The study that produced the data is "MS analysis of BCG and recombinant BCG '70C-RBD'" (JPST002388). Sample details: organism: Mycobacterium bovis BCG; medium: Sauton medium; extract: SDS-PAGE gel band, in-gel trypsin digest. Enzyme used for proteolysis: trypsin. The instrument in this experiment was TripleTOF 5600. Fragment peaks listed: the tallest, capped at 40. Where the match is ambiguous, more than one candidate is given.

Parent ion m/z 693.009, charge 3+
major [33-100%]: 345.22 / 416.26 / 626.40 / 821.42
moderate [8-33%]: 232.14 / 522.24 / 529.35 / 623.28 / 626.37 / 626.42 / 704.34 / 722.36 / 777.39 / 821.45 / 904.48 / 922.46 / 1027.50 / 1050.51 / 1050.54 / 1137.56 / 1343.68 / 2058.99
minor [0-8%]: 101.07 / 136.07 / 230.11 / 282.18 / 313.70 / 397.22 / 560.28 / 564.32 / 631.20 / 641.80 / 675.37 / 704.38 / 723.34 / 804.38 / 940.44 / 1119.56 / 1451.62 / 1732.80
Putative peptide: ANAQHTVVTQSYC(+47.98)PLALGR (strong)
Modified residues: trioxidation on C13 | Elemental formula: C87H141N27O30S | Monoisotopic mass: 2076.0058 Da | Explained intensity: 81% | Bonds covered: 13 of 18
Fragment ions: immonium Q 101.07, immonium Y 136.07, internal TQ 230.11, y2 232.14, internal PLA 282.18, y6²⁺ 313.70, y3 345.22, y4 416.26, b5 522.24, y5 529.35, b11-H2O²⁺ 560.28, b6 623.28, y6 626.40, b12-H2O²⁺ 641.80, b7-H2O 704.34, b7 722.36, y7 777.39, b8-NH3 804.38, b8 821.42, b9-H2O 904.48, b9 922.46, y8 940.44, y9 1027.50, b10 1050.54, b11-H2O 1119.56, b11 1137.56, b13 1451.62, b16 1732.80